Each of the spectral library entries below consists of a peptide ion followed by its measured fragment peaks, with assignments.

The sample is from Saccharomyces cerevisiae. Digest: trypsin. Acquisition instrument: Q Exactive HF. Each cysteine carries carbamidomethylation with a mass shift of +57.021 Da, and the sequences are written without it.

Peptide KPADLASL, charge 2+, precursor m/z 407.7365
60.045 16 imm. S
70.066 14 imm. P
76.171 1
84.081 23 imm. K-NH3
86.097 100 imm. L/I
102.055 1
110.072 29
120.081 13
129.102 13
132.102 39 y1
136.076 3
141.102 4 internal PA-CO
143.118 5
147.113 4
155.118 4
158.092 3
169.097 5 internal PA
173.128 13
186.123 4
199.180 14
212.118 2
215.139 1
219.134 21 y2
226.155 6 b2
229.118 3 internal DL
233.164 2
257.139 6
260.197 1
272.159 1 y3-H2O
279.182 6 b3-H2O
284.124 27 internal PAD
297.192 5 b3
300.155 3 internal ADL
302.785 1
328.197 1
355.161 1
369.213 7
394.207 2 b4-H2O
397.207 6 internal PADL
402.246 1
412.218 6 b4
440.248 1
468.245 3 internal PADLA
483.256 1
525.302 5 b5
531.304 4
596.340 2 b6
Match confidence: firm, 99%

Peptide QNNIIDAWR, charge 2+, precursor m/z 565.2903
83.061 4
84.045 23 imm. Q-NH3
86.097 100 imm. L/I
91.057 3
101.071 9 a1
104.053 2
110.072 14
113.071 2
115.087 3
120.081 45
127.087 3
129.102 14
133.043 2
136.076 15
141.102 7
143.118 8
147.113 8
151.393 2
155.081 3
158.092 21 y1-NH3
159.092 22 imm. W
165.054 2
167.055 8
169.133 14
172.049 2
173.128 8
175.119 47 y1
180.076 2
181.060 10
183.112 10
186.123 12
197.128 12
198.087 13
200.139 13 internal NI-CO
201.123 37 internal ID-CO
208.071 9
211.107 2
213.385 9
215.139 17
225.098 20 b2-H2O
228.134 7 internal NI
229.118 20 internal ID
233.165 2
235.107 3
243.134 3
246.126 2
249.123 2
258.123 7 internal AW
270.145 2
274.119 9
277.117 3
278.077 4
284.157 2
295.103 8
300.154 2 internal IDA
302.808 4
309.189 2
311.145 3
322.113 3
323.098 20
327.145 2
333.155 4
339.140 10 b3-H2O
340.125 26 b3-NH3
344.171 15 y2-NH3
352.197 4
357.152 3 b3
361.197 4 y2
367.231 2
369.224 12
373.171 2
390.177 2
391.161 20
407.203 2
408.187 11
415.209 4 y3-NH3
424.228 3
425.213 7
432.235 65 y3
452.225 4 b4-H2O
460.950 10
478.960 9
482.309 2
503.312 2
519.278 3
530.233 3 y4-NH3
547.261 32 y4
557.245 3
605.322 3
628.417 2
660.345 48 y5
668.407 12
680.336 3 b6-H2O
687.366 2
773.430 8 y6
797.452 3
801.443 5
887.472 10 y7
917.485 3
944.514 4
Match confidence: firm, 99%

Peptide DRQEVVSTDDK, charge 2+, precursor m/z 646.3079
95.147 15
107.410 14
110.072 15
114.891 11
122.207 14
129.103 100 y1-H2O
144.847 12
147.113 61 y1
175.119 30
185.092 12
194.476 13
226.302 13
244.129 13 y2-H2O
262.140 70 y2
302.787 30
345.209 12
460.912 13
529.231 18 b4
628.304 27 b5
727.369 16 b6
814.403 14 b7
915.452 18 b8
1030.480 23 b9
1261.245 14
Match confidence: firm, 99%

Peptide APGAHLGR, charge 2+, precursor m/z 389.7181
56.050 2
70.066 100 imm. P
74.061 4
84.081 7
101.071 3
110.072 25 imm. H
115.087 2
120.066 2
127.087 5 internal PG-CO
129.102 7
138.066 2
141.102 22 a2
155.081 16 internal PG
158.093 4 y1-NH3
164.118 1
169.097 8 b2
175.119 14 y1
181.108 2
192.077 2
198.124 2 a3
208.108 3 b3-H2O
209.140 8
213.595 4
223.155 4 internal HL-CO
226.118 13 b3
232.140 16 y2
237.134 5
241.645 24 y4 2+
248.113 3
251.150 7 internal HL
266.124 16 internal GAH
269.161 3
277.164 7 y5 2+
288.154 3
305.674 12 y6 2+
322.187 1 internal AHL
328.198 2 y3-NH3
335.182 4
345.225 22 y3
351.214 2
354.201 24 y7 2+
363.177 4 internal PGAH
379.207 5 internal GAHL
436.231 2
447.246 1
465.257 2 y4-NH3
482.283 15 y4
553.320 5 y5
610.341 16 y6
Match confidence: firm, 99%

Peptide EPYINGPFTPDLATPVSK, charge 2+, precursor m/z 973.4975
136.076 100 imm. Y
147.112 4 y1
155.082 9 internal GP
159.092 18
162.688 2
169.133 10 internal PV-CO
173.129 3
181.097 4
185.165 3
197.129 13 internal PV
201.123 4
209.092 10 b2-H2O
212.103 3
213.087 15 internal PD
216.134 6 y2-H2O
224.103 5
227.103 8 b2
230.114 12
233.128 10 internal PY-CO
234.145 31 y2
243.134 49
249.159 36
261.123 6 internal PY
268.165 3
284.161 5 internal PVS
297.155 3
298.175 5 internal TPV
302.169 2
315.112 9
326.171 9 internal PDL
333.192 3
337.187 4
343.197 3
344.160 16
351.202 3
353.218 3
356.218 9
372.155 9 b3-H2O
391.197 4 internal YIN
397.208 9 internal PDLA
400.113 4
412.256 5 y4-H2O
421.170 2
428.195 5
430.265 52 y4
457.244 13
480.245 5
484.253 4
485.238 5 b4-H2O
498.255 5 internal PDLAT
513.301 4 y5-H2O
531.312 17 y5
538.284 2
551.257 3
558.255 3 internal PFTPD
602.351 5 y6
656.303 11 b6-H2O
676.364 3
697.419 3 y7-H2O
715.434 12 y7
723.347 3
779.360 2
865.429 3
909.503 4 y9-H2O
927.515 28 y9
1028.557 3 y10
1066.518 5
1195.553 5
1231.655 3
1272.688 3 y12
1329.707 5 y13
1346.770 3
1426.738 3
1444.758 4
1478.675 34
Match confidence: firm, 99%